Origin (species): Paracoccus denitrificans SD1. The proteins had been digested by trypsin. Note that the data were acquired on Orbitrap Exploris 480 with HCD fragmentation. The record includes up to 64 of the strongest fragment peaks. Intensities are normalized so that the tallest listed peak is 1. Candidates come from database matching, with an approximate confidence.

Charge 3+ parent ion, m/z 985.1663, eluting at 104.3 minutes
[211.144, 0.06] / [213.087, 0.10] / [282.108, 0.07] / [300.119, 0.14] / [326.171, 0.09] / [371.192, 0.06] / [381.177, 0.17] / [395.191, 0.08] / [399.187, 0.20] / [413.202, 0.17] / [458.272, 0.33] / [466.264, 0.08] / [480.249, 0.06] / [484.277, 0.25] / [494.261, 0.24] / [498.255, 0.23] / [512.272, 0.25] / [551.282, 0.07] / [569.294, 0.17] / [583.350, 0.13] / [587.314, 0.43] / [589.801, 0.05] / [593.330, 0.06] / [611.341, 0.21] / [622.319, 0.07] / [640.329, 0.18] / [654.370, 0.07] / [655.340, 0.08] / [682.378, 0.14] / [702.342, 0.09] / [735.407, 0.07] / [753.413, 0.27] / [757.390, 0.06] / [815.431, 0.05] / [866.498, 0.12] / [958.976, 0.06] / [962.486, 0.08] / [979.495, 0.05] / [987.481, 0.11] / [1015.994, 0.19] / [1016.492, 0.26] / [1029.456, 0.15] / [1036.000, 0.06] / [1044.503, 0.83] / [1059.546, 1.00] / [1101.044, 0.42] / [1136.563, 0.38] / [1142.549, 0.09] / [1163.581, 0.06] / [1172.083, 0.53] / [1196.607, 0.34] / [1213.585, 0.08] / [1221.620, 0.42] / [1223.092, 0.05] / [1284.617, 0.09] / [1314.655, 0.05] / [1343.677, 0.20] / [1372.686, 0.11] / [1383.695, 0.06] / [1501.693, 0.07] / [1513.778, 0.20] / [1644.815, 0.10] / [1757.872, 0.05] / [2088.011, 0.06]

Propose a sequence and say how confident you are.
LPDSVVAAIGGGSNAMGLFHPFLDEPSVR
ID confidence: very strong

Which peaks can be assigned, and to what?
b2 (211.144), internal PD (213.087), internal PDS-H2O (282.108), internal PDS (300.119), b3 (326.171), b4-H2O (395.191), internal PDSV (399.187), b4 (413.202), y4 (458.272), a5 (484.277), b5-H2O (494.261), internal PDSVV (498.255), b5 (512.272), internal PDSVVA (569.294), y5 (587.314), y10-H2O 2+ (589.801), b6-H2O (593.330), b6 (611.341), b7 (682.378), y6 (702.342), b8-H2O (735.407), b8 (753.413), y13 2+ (757.390), y7 (815.431), b9 (866.498), y17 2+ (958.976), y8 (962.486), prec-NH3 3+ (979.495), y18 2+ (987.481), y19 2+ (1015.994), y19 2+ isotope (1016.492), y20 2+ (1044.503), y9 (1059.546), y21 2+ (1101.044), y22 2+ (1136.563), y23 2+ (1172.083), y10 (1196.607), y24 2+ (1221.620), y26 2+ (1314.655), y11 (1343.677), y13 (1513.778), y14 (1644.815), y20 (2088.011)

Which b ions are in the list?
b2, b3, b4, b5, b6, b7, b8 and b9.

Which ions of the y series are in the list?
y4, y5, y6, y7, y8, y9, y10, y11, y13, y14, y17, y18, y19, y20, y21, y22, y23, y24 and y26.

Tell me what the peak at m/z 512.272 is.
The peak at m/z 512.272 comes from b5, that is, the first 5 residues (LPDSV), charge 1+.

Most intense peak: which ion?
What appears at m/z 1059.546 is y9, namely the last 9 residues (PFLDEPSVR), charge 1+.